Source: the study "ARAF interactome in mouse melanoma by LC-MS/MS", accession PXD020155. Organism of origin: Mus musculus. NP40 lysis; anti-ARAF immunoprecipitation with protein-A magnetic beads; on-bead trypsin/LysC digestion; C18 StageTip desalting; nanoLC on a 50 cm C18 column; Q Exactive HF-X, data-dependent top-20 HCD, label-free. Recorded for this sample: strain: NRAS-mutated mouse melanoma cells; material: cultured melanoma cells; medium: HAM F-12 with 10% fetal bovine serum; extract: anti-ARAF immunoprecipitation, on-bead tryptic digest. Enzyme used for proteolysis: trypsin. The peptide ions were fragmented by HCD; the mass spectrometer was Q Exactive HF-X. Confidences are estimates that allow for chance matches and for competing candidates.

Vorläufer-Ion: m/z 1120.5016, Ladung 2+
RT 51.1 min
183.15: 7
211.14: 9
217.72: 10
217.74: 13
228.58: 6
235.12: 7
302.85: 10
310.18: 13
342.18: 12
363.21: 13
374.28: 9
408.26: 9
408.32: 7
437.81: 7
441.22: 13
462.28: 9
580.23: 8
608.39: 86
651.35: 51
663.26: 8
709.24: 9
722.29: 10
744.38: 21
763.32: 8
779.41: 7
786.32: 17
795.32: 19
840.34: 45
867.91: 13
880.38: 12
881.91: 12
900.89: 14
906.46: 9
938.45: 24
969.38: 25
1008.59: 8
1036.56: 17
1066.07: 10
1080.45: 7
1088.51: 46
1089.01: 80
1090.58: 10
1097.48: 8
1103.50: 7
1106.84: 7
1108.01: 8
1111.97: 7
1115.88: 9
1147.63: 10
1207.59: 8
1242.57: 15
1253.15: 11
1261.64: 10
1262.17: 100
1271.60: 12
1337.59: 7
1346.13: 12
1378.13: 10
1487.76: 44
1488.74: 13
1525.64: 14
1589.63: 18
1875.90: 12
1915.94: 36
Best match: RGHNEMDEPM(ox)FTQPLMYK
Match confidence: high, 90%
Not ruled out: n/a
Mods: oxidation on M10 | Precursor mass error: +1.2 ppm | Share of listed intensity explained: 23% | Bond coverage: 6 of 17 | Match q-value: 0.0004 | Protein: 2-oxoglutarate dehydrogenase-like, mitochondrial (Ogdhl, E9Q7L0) | Observed mass: 2238.989 Da
Peak assignments: 310.18 (y2), 441.22 (y3), 651.35 (y5), 779.41 (y6), 1271.60 (y10), 840.34 (b7), 969.38 (b8), 1589.63 (b13), 795.32 (b13^2+), 722.29 (b12-18^2+), 1525.64 (b13-64), 786.32 (b13-18^2+), 342.18 (int. PLM)